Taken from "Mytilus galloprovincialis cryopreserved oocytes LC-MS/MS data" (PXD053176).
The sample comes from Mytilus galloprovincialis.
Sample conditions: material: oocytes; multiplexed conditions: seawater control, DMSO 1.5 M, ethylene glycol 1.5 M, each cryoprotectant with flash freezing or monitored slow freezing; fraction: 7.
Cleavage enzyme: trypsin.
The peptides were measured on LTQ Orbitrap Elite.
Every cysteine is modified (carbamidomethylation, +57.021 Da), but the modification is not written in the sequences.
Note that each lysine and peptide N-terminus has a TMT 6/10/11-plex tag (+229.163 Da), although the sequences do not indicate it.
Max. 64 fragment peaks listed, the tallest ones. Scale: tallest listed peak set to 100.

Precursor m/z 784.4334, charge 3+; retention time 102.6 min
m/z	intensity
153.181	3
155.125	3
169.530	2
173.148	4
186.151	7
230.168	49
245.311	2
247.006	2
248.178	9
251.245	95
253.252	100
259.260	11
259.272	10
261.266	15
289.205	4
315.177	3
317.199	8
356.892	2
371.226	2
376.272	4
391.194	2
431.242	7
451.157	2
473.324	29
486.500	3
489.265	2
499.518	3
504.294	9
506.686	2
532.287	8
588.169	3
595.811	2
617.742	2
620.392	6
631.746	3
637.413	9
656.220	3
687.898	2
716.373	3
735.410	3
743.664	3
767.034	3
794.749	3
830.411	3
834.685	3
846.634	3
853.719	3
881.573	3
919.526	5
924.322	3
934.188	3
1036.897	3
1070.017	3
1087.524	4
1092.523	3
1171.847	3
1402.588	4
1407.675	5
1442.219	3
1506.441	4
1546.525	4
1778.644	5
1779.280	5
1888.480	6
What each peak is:
230.168 → tag ion
289.205 → a1
317.199 → b1
376.272 → y1
431.242 → b2
473.324 → y2
504.294 → a3
532.287 → b3
620.392 → y3
716.373 → b5
830.411 → b6
Candidate: SNTPSNMNKEGLFPK - 99%
Calculated monoisotopic mass: 2350.2924 Da; Matched intensity: 24%